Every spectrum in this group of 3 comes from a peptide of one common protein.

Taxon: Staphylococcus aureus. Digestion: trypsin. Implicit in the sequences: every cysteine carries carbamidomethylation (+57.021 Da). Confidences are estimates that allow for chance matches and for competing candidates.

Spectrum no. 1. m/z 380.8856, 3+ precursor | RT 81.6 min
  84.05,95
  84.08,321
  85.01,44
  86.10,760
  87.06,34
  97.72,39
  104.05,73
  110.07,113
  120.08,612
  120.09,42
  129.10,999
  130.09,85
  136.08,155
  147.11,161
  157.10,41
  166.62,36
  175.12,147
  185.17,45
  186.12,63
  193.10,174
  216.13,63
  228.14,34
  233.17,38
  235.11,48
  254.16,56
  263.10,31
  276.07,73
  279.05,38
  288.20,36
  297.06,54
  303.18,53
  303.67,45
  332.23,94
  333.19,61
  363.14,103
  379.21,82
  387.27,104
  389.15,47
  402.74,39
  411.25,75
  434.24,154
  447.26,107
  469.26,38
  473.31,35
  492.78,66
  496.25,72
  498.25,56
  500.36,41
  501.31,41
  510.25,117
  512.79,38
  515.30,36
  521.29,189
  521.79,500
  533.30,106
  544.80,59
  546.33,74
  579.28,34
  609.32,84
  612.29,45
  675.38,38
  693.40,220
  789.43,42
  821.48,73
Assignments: 84.08: immonium K-NH3 | 120.08: immonium F | 129.10: a2 | 130.09: y1-NH3 | 136.08: immonium Y | 147.11: y1 | 157.10: b2 | 166.62: y3++ | 186.12: GK internal | 332.23: y3 | 402.74: y7-NH3++ | 411.25: y7++ | 447.26: y4 | 492.78: y8++ | 496.25: GYKF internal | 521.29: y9++ | 546.33: y5 | 675.38: y6-H2O | 693.40: y6 | 821.48: y7
Best match: VGYKFVDGKK [confident, 99%]

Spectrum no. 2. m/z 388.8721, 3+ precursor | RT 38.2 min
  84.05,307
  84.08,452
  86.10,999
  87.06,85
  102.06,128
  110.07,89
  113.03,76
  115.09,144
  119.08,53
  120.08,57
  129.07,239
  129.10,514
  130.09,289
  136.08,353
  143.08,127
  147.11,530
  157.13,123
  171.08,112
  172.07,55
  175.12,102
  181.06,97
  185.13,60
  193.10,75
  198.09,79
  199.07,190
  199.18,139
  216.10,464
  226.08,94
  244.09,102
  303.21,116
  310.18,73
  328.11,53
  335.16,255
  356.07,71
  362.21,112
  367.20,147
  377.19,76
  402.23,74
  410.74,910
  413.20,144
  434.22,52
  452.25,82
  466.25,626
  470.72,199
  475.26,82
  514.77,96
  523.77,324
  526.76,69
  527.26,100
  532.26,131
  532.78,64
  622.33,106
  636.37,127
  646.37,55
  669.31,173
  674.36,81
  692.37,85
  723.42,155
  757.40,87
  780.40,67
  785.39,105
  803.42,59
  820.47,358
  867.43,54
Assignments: 84.05: immonium E-H2O | 84.08: immonium K-NH3 | 87.06: immonium N | 102.06: immonium E | 129.10: y1-H2O | 130.09: y1-NH3 | 136.08: immonium Y | 147.11: y1 | 198.09: b2-H2O | 199.07: b2-NH3 | 216.10: b2 | 226.08: NE-H2O internal | 244.09: NE internal | 310.18: y2 | 328.11: b3-NH3 | 362.21: y6++ | 367.20: y3 | 410.74: y7++ | 466.25: y8-H2O++ | 475.26: y8++ | 523.77: y9-NH3++ | 674.36: PTRVGY internal | 723.42: y6 | 780.40: b7-H2O | 820.47: y7
Best match: TNEPTRVGYK [confident, 99%]

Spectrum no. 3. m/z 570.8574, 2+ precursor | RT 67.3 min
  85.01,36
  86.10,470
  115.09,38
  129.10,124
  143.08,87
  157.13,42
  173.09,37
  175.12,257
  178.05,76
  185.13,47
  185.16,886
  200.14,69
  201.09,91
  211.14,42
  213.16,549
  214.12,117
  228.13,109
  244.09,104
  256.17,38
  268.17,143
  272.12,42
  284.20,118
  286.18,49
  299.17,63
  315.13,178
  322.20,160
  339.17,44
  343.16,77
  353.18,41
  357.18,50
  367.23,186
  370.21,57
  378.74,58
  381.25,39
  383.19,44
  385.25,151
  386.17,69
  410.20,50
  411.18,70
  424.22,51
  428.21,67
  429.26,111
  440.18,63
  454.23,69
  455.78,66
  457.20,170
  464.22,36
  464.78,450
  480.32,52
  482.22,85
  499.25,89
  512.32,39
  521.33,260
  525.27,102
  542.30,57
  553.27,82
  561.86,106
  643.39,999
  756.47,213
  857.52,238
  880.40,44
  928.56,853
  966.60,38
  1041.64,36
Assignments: 86.10: immonium L/I | 157.13: IA-CO internal | 173.09: AT internal | 175.12: y1 | 185.13: IA internal | 185.16: a2 | 211.14: LP internal | 213.16: b2 | 268.17: IAT-H2O internal | 284.20: b3 | 286.18: IAT internal | 322.20: y5++ | 367.23: b4-H2O | 378.74: y6++ | 385.25: b4 | 429.26: y7++ | 455.78: y8-H2O++ | 464.78: y8++ | 480.32: b5-H2O | 512.32: y9-H2O++ | 521.33: y9++ | 561.86: precursor-H2O++ | 643.39: y5 | 756.47: y6 | 857.52: y7 | 928.56: y8 | 966.60: b9 | 1041.64: y9
Best match: VIATLPKKDR [confident, 99%]

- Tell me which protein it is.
  Large ribosomal subunit protein uL24 (rplX, P60734).

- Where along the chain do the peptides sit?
  VIATLPKKDR (23-32), TNEPTRVGYK (75-84), VGYKFVDGKK (81-90).

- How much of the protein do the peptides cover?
  25% of the sequence (26 out of 105 residues).